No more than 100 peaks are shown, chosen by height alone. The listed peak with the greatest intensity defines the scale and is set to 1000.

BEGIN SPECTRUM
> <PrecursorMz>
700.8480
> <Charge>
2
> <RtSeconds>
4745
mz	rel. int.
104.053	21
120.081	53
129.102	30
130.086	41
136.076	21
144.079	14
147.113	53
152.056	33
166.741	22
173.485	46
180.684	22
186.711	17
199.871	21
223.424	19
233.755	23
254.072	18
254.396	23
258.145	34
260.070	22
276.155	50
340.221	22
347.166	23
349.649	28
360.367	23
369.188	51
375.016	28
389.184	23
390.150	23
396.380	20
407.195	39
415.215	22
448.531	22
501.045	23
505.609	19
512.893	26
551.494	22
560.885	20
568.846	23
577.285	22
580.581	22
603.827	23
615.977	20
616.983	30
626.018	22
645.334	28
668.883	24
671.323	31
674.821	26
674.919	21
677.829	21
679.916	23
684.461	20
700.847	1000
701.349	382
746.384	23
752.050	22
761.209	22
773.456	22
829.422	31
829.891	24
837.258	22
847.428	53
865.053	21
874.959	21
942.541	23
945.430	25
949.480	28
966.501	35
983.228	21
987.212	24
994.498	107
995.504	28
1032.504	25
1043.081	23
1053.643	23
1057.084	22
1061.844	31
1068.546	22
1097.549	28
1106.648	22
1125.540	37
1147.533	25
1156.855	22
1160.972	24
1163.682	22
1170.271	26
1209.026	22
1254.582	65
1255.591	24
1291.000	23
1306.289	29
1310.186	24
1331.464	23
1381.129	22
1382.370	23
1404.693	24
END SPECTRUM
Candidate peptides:
* RPDYITTFMEK 99%
Modifications: none | Chemical formula: C63H97N15O19S | Explained intensity: 59% | Cleavages seen: 8 of 10 | Order not shown by the fragments: R1-P2, Y4-I5
Assignments: 147.113 [y1], 276.155 [y2], 407.195 [y3], 1032.504 [y8], 1147.533 [y9], 369.188 [b3], 645.334 [b5], 746.384 [b6], 847.428 [b7], 994.498 [b8], 1125.540 [b9], 1254.582 [b10], 129.102 [y1-H2O], 130.086 [y1-NH3], 258.145 [y2-H2O], 389.184 [y3-H2O], 829.422 [b7-H2O], 415.215 [b7-H2O 2+], 966.501 [a8], 1097.549 [a9], 700.847 [parent 2+], 104.053 [immonium M], 120.081 [immonium F], 136.076 [immonium Y], 701.349 [parent 2+ 13C], 995.504 [b8 13C], 1255.591 [b10 13C]

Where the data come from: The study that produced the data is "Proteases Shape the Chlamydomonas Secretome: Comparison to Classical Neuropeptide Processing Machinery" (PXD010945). The sample was prepared from Chlamydomonas reinhardtii. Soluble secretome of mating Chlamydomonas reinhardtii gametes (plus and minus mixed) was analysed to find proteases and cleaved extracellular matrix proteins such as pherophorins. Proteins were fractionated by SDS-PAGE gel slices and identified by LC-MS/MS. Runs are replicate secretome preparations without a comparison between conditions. Recorded for this sample: material: soluble secretome of mating gametes; extract: SDS-PAGE gel slice, tryptic digest. Protease used: trypsin. Recorded on Orbitrap Fusion.